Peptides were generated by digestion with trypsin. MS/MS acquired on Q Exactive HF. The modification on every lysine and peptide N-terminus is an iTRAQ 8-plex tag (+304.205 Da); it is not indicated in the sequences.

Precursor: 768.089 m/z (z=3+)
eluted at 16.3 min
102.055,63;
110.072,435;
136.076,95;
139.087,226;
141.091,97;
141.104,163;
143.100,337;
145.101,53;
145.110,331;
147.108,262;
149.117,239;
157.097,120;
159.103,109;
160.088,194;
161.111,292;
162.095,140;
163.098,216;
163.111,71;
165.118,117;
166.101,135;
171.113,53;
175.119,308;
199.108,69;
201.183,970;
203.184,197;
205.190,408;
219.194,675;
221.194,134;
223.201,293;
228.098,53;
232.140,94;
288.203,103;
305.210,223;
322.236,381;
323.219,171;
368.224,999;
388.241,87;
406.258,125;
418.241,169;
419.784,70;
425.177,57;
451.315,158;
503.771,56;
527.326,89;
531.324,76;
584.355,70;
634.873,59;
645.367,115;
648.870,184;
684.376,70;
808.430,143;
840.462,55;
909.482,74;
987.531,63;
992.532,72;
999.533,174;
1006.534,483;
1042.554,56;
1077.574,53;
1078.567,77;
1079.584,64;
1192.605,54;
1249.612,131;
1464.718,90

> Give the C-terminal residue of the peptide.
R, that is, arginine.

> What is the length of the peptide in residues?
16 residues long.

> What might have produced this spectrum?
TKSQGGEPTYNISVGR - 0.99

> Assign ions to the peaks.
{"immonium E": 102.055, "immonium Y": 136.076, "y1": 175.119, "y2": 232.140, "intact tag": 305.210, "b1": 406.258, "y4": 418.241, "b2++": 419.784, "y9++": 503.771, "b4++": 527.326, "y5": 531.324, "b6++": 584.355, "y6": 645.367, "b7++": 648.870, "y7": 808.430, "y8": 909.482, "y9": 1006.534, "y11": 1192.605, "y12": 1249.612, "y14": 1464.718}